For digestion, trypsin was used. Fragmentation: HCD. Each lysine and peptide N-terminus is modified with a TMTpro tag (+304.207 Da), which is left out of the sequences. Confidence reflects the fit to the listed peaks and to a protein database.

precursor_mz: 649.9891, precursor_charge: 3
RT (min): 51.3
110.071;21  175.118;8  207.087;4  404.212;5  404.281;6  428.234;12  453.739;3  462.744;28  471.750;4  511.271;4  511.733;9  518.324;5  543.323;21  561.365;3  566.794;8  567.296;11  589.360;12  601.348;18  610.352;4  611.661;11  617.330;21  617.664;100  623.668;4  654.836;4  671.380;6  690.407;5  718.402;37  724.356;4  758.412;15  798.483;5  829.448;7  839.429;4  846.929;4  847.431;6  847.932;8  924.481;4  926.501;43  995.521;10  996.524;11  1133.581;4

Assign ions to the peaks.
mz,ion
175.12,y1
543.32,y5
671.38,y6
758.41,y7
829.45,y8
926.50,y9
404.28,b1
518.32,b3
589.36,b4
718.40,b5
428.23,b6 2+
511.73,b7 2+
995.52,y10-H3PO4
566.79,y11-H3PO4 2+
924.48,b7-H3PO4
462.74,b7-H3PO4 2+
511.27,b8-H3PO4 2+
561.37,a4
690.41,a5
617.33,precursor-H3PO4 3+
110.07,imm H
567.30,y11-H3PO4 2+ 13C
996.52,y10-H3PO4 13C

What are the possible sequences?
VGGAEHS(+79.97)PASQPSLAR
Posterior probability: 0.99

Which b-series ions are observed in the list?
b1, b3, b4, b5, b6 and b7.

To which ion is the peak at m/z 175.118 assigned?
The ion observed at m/z 175.118 is y1. It represents the last residue (R), charge 1+.

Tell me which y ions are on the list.
y1, y5, y6, y7, y8 and y9.

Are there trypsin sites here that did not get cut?
No missed sites.